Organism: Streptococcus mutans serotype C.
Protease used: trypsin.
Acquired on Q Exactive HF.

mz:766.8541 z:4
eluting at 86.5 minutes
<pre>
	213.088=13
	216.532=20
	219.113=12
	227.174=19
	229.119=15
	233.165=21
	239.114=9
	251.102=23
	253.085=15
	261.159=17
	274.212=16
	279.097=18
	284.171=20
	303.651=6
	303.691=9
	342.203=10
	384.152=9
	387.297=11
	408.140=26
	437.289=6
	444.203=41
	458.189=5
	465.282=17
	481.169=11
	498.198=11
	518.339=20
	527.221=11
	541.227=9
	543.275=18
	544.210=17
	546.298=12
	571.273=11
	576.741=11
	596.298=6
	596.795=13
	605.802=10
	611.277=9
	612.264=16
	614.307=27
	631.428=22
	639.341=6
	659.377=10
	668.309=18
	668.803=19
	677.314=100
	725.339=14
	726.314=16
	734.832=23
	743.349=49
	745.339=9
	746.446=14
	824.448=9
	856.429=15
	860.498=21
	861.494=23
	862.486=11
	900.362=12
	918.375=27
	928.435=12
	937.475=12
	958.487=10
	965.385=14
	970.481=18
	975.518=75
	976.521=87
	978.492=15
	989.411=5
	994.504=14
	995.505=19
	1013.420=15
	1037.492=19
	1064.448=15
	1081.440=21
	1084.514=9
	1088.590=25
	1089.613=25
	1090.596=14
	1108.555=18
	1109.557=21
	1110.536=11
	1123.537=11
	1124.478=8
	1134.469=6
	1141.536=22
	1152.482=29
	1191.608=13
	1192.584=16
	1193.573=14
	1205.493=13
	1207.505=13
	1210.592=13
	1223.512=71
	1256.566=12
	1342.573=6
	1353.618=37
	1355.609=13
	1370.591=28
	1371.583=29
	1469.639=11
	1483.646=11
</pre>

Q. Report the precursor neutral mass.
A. 3063.387 Da; that is (m/z − 1.00728) times 4.

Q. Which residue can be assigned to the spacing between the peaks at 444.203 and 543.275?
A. Here the gap is 99.072, a match for valine (V) with its residue mass of 99.068.

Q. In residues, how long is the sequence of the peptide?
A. 26 residues.

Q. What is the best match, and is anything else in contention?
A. ENYHPNYYAAFLIDPDGNNIEAVC[Carbamidomethyl]HK
Posterior probability: 0.99
Lower-ranked matches: none

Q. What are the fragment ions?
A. 213.09 -> internal-DP; 219.11 -> internal-AF; 227.17 -> internal-LI; 229.12 -> internal-ID; 233.17 -> internal-FL-28; 261.16 -> internal-FL; 284.17 -> y2; 342.20 -> internal-LID; 384.15 -> internal-PDGN; 444.20 -> y3; 541.23 -> b8^2+; 543.28 -> y4; 544.21 -> b4; 571.27 -> y10^2+; 576.74 -> b9^2+; 611.28 -> internal-PDGNNI; 612.26 -> b10^2+; 614.31 -> y5; 668.31 -> y12-18^2+; 668.80 -> y12-17^2+; 677.31 -> y12^2+; 725.34 -> y6-18; 726.31 -> y6-17; 734.83 -> y13^2+; 743.35 -> y6; 856.43 -> y7; 900.36 -> b7-18; 918.38 -> b7; 970.48 -> y8; 1081.44 -> b8; 1084.51 -> y9; 1123.54 -> y10-18; 1124.48 -> a9; 1134.47 -> b9-18; 1141.54 -> y10; 1152.48 -> b9; 1205.49 -> b10-18; 1223.51 -> b10; 1256.57 -> y11; 1353.62 -> y12; 1370.59 -> b11; 1371.58 -> b11 13C; 1483.65 -> b12

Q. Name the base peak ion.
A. The ion at m/z 677.314 is y12^2+, corresponding to the last 12 residues (PDGNNIEAVCHK), charge 2+.

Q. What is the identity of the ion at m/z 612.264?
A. The ion observed at m/z 612.264 is b10^2+. It represents the first 10 residues (ENYHPNYYAA), charge 2+.

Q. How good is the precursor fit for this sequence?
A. The theoretical value, m/z 766.8528, yields a relative error of +1.7 ppm.

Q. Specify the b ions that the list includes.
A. b4, b7, b8, b9, b10, b11 and b12.